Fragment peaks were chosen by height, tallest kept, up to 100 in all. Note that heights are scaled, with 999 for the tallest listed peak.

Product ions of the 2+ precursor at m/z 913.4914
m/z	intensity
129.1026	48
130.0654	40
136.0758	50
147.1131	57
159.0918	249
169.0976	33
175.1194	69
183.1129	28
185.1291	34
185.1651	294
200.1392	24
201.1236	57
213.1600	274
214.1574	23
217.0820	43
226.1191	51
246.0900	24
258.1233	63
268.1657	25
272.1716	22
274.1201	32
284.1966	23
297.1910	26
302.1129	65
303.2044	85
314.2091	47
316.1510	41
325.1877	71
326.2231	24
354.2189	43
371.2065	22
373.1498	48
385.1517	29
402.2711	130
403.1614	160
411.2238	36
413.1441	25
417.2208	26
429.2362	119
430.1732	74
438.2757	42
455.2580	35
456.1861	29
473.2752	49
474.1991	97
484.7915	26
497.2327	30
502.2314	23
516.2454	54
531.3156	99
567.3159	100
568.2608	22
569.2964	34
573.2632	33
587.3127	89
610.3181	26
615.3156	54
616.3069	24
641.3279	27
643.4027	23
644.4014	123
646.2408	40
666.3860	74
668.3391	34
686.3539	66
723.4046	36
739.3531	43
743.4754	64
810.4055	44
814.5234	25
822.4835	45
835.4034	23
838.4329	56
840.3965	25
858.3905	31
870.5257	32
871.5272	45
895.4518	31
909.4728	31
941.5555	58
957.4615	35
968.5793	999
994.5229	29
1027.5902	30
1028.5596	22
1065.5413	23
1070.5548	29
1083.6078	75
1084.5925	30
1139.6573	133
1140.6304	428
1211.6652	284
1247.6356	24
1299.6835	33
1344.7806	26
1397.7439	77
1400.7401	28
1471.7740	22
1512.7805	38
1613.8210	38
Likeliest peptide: LVTDWAGDPGAVLEVGVK
Est. probability: 99%
Mass error: +3.3 ppm
Bonds covered: 14 of 17
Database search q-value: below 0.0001
From protein: MaoC-like domain-containing protein (FRAAL1061, Q0RRT9)
Taxon: Frankia alni
Neutral mass: 1824.968 Da
Stretches of unproven order: L1-V2, G10-A11, G16-V17
Fragment ions: 129.1026 y1-H2O, 147.1131 y1, 159.0918 imm. W, 183.1129 int VT-H2O, 185.1651 a2, 201.1236 int VT, 213.1600 b2, 217.0820 int TD, 226.1191 int PGA, 258.1233 int WA, 274.1201 int DW-CO, 284.1966 int AVL, 302.1129 int DW, 303.2044 y3, 314.2091 b3, 316.1510 int VTD, 325.1877 int PGAV, 373.1498 int DWA, 385.1517 int TDW-H2O, 402.2711 y4, 403.1614 int TDW, 411.2238 b4-H2O, 429.2362 b4, 430.1732 int DWAG, 438.2757 int PGAVL, 474.1991 int TDWA, 484.7915 y10++, 502.2314 int VTDW, 531.3156 y5, 567.3159 int PGAVLE, 615.3156 b5, 644.4014 y6, 668.3391 b6-H2O, 686.3539 b6, 743.4754 y7, 840.3965 b8-H2O, 871.5272 y9, 968.5793 y10, 1083.6078 y11, 1140.6304 y12, 1211.6652 y13, 1397.7439 y14, 1512.7805 y15, 1613.8210 y16

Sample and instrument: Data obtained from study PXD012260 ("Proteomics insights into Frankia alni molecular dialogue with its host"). The sample comes from Frankia alni ACN14a. Proteomic profiling of the nitrogen-fixing actinobacterium Frankia alni ACN14a to define proteins involved in its molecular dialogue with its actinorhizal plant host. Sample conditions: strain: ACN14a. Proteolysis was carried out with trypsin. Tandem mass spectra were obtained on Q Exactive.